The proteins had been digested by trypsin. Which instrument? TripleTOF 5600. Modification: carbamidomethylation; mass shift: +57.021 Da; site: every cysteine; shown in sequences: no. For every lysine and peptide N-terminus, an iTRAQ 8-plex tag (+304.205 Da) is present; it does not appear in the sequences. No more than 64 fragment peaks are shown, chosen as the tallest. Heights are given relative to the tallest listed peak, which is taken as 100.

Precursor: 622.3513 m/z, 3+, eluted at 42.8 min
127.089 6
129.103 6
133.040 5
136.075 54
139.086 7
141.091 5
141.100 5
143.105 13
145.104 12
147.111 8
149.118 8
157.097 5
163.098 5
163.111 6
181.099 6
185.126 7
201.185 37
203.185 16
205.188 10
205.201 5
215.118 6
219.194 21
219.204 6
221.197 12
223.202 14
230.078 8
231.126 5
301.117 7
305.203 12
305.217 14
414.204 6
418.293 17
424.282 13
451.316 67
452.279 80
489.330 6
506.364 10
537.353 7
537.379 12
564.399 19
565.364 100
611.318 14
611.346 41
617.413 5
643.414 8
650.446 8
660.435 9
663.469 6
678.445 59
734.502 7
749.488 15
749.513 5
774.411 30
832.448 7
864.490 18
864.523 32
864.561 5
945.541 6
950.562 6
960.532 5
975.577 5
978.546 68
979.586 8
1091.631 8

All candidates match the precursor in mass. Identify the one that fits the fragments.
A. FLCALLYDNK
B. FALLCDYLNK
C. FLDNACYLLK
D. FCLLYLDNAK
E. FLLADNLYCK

Choose E, FLLADNLYCK.

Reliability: very high
Ions assigned:
m/z 451.316: y(1)
m/z 611.346: y(2)
m/z 774.411: y(3)
m/z 452.279: b(1)
m/z 565.364: b(2)
m/z 678.445: b(3)
m/z 749.488: b(4)
m/z 864.523: b(5)
m/z 978.546: b(6)
m/z 1091.631: b(7)
m/z 660.435: b(3)-H2O
m/z 960.532: b(6)-H2O
m/z 424.282: a(1)
m/z 650.446: a(3)
m/z 950.562: a(6)
m/z 185.126: int LA
m/z 230.078: int DN
m/z 136.075: imm. Y